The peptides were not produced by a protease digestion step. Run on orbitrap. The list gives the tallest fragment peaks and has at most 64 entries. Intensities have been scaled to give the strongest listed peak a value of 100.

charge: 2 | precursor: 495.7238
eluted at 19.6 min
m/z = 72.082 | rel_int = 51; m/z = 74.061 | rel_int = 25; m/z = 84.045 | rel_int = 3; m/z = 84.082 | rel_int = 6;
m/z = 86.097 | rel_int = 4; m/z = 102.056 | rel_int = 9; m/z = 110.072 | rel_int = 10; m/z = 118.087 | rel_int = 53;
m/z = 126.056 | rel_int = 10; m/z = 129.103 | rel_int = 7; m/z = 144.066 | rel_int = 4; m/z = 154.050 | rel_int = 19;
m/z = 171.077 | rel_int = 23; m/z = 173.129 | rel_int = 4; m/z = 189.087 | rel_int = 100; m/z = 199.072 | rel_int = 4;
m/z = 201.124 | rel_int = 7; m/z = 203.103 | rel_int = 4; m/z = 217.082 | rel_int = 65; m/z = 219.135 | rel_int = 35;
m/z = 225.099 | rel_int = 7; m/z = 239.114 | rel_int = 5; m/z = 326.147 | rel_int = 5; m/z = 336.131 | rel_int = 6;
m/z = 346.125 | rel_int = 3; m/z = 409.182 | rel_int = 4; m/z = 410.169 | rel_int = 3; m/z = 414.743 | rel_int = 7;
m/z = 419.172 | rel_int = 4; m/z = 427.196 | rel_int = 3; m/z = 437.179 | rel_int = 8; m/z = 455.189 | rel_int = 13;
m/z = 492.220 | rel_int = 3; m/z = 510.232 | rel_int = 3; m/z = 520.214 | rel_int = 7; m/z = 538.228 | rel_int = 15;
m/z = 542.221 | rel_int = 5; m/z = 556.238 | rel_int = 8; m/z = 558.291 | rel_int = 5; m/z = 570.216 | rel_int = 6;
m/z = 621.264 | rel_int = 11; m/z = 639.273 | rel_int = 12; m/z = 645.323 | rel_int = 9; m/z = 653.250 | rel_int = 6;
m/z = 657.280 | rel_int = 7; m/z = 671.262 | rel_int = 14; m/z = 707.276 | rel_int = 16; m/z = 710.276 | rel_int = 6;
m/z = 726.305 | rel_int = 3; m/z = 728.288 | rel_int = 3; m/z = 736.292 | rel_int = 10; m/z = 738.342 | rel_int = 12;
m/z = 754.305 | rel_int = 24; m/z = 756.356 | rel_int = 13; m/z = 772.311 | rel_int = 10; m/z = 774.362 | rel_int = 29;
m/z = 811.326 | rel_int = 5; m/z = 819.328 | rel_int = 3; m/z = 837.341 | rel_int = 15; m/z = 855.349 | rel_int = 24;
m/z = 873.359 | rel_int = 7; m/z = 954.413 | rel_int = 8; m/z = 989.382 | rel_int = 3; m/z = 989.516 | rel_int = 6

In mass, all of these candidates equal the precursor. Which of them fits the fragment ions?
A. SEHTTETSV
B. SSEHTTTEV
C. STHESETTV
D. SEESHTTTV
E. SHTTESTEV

Best fit: D

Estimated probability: 0.99
Interpreted peaks: a2 (189.087), b2 (217.082), y1 (118.087), Imm-V (72.082), y2 (219.135), y7 (774.362), Imm-T (74.061), b8-H2O (855.349), b7-H2O (754.305), b6 (671.262), int ESHT (455.189), y7-H2O (756.356), Imm-H (110.072), b7 (772.311), y6 (645.323), Imm-E (102.056), b8++ (437.179), y2-H2O (201.124), b8 (873.359), int SH (225.099), b6++ (336.131), b5 (570.216), b6-H2O (653.250), y5 (558.291), a5 (542.221), int HT (239.114), int SHT (326.147), b2-H2O (199.072), int TT (203.103), Imm-E-H2O (84.045), b3 (346.125), int SHTT (427.196)